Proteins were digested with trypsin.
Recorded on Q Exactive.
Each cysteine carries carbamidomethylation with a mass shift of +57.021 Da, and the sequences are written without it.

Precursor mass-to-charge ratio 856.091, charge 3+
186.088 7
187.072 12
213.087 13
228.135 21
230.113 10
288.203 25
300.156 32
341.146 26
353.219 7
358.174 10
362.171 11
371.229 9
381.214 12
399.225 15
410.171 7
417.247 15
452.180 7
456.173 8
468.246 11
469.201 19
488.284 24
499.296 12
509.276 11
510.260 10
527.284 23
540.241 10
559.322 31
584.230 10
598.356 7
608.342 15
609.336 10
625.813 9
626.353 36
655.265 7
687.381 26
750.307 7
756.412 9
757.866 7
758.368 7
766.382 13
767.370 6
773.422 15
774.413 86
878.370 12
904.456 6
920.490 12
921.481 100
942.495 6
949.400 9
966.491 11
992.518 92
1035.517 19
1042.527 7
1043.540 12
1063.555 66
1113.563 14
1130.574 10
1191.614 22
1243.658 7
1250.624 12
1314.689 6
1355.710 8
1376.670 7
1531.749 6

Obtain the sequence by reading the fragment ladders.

The uncharged mass of the precursor at m/z 856.091 (3+) is 2565.251 Da.

y ions, from the C-terminus, starting at water plus a proton (19.018):
y2 288.203: +269.185 = a gap that could be L/I + R
y3 417.247: +129.044 = E
y4 488.284: +71.037 = A
y5 559.322: +71.038 = A
y6 687.381: +128.059 = Q
y7 774.413: +87.032 = S
y8 921.481: +147.068 = F
y9 992.518: +71.037 = A
y10 1063.555: +71.037 = A
y11 1191.614: +128.059 = Q
y ion 1531.749: +340.135 = unidentified residues
Spacing between the final y ion and MH+: 1034.51 = unidentified residues

From the N-terminus, the b series, with one proton (1.007) as its origin:
b ion 187.072: +186.065 = a gap that could be W, or A + D, or E + G
b ion 300.156: +113.084 = L/I
b ion 399.225: +99.069 = V
b ion 527.284: +128.059 = Q
b ion 626.353: +99.069 = V
b ion 773.422: +147.069 = F
b ion 920.490: +147.068 = F
b ion 1035.517: +115.027 = D

Result: [186.065 Da]LVQVFFD[340.135 Da]QAAFSQAAE[269.185 Da], incomplete where a mass is shown. Leu and Ile weigh the same, so both are written L.

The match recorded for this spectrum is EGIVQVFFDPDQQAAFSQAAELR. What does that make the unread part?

- EG: calculated 186.064, observed 186.065
- PDQ: calculated 340.138, observed 340.135
- LR: calculated 269.185, observed 269.185
Whole peptide: calculated 2565.250 Da, measured 2565.251.

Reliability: secure
Peak identities: 187.072 is b2, 213.087 is internal-DP, 228.135 is internal-VQ, 288.203 is y2, 300.156 is b3, 341.146 is internal-PDQ, 358.174 is internal-SQAA, 371.229 is a4, 381.214 is b4-H2O, 399.225 is b4, 410.171 is internal-FFD, 417.247 is y3, 456.173 is internal-DPDQ, 469.201 is internal-PDQQ, 488.284 is y4, 499.296 is a5, 509.276 is b5-H2O, 510.260 is b5-NH3, 527.284 is b5, 540.241 is internal-PDQQA, 559.322 is y5, 598.356 is a6, 608.342 is b6-H2O, 609.336 is b6-H2O+i, 626.353 is b6, 687.381 is y6, 757.866 is y14-NH3^2, 758.368 is y14-NH3^2+i, 766.382 is y14^2, 773.422 is b7, 774.413 is y7, 904.456 is y8-NH3, 920.490 is b8, 921.481 is y8, 992.518 is y9, 1035.517 is b9, 1063.555 is y10, 1191.614 is y11, 1531.749 is y14
Another precursor seems to contribute: DVFVHFSAIQSEGFK (2+, m/z 855.93): 362.171 is b3, 966.491 is y9, 1113.563 is y10, 1250.624 is y11